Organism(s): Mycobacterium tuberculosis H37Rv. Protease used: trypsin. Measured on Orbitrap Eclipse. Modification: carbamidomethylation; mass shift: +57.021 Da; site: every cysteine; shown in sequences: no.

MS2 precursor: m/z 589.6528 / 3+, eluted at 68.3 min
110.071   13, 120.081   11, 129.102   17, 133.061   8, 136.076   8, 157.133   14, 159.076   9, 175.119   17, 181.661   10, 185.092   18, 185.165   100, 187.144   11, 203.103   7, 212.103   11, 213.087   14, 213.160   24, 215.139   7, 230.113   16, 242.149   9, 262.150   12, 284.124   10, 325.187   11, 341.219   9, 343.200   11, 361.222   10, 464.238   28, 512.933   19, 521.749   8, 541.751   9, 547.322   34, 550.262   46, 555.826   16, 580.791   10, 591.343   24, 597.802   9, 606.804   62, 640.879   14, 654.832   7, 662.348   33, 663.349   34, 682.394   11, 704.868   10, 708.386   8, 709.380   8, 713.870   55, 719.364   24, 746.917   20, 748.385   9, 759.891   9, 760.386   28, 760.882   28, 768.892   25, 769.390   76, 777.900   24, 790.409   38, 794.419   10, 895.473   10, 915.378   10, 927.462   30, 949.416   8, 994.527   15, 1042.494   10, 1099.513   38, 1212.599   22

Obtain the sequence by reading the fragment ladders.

The precursor has m/z 589.6528 and charge 3+, which gives a neutral mass of 1765.937 Da.

y-ion series, C-terminus onward, starting at 19.018 (water plus a proton):
y1 175.119: +156.101 = R
y2 262.150: +87.031 = S
y3 361.222: +99.072 = V
y5 547.322: +186.100 = a gap (could be S + V, in either order)
y6 662.348: +115.026 = D
y7 790.409: +128.061 = Q
y8 927.462: +137.053 = H
y9 1042.494: +115.032 = D
y10 1099.513: +57.019 = G
y11 1212.599: +113.086 = L/I
From the last y ion to the whole peptide (MH+): 554.34 = an open gap

Here is the b series, read from the N-terminus and starting from a proton (1.007):
b2 213.160: +212.153 = a gap (could be L/I + V, in either order)
b3 341.219: +128.059 = Q

Across the two ladders, b 341.219 to the complement of y 1212.599: 214.13 = a gap (could be L/I + T, in either order)

Reading, N- to C-terminus: <212.153>Q<214.13>LGDHQD<186.100>VSR (unresolved stretches are given as masses). L stands for leucine or isoleucine, which have the same mass.

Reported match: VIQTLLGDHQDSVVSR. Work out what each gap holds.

Gap 212.153 -> VI (212.152)
Gap 214.13 -> TL (214.132)
Gap 186.100 -> SV (186.100)
Total: 1765.932 Da calculated, 1765.937 Da from the precursor.

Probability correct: 99%
Fragment ions: immonium H 110.071 | y1 175.119 | a2 185.165 | internal TL-CO 187.144 | internal QT-H2O 212.103 | b2 213.160 | internal TL 215.139 | internal QT 230.113 | internal IQ 242.149 | y2 262.150 | internal IQT-H2O 325.187 | b3 341.219 | internal IQT 343.200 | y3 361.222 | y8 2+ 464.238 | y9 2+ 521.749 | y10-NH3 2+ 541.751 | y5 547.322 | y10 2+ 550.262 | y11-H2O 2+ 597.802 | y11 2+ 606.804 | y12-NH3 2+ 654.832 | y6 662.348 | y12 2+ 663.349 | y13-H2O 2+ 704.868 | y13 2+ 713.870 | y14-H2O 2+ 768.892 | y14-NH3 2+ 769.390 | y14 2+ 777.900 | y7 790.409 | y8 927.462 | y9 1042.494 | y10 1099.513 | y11 1212.599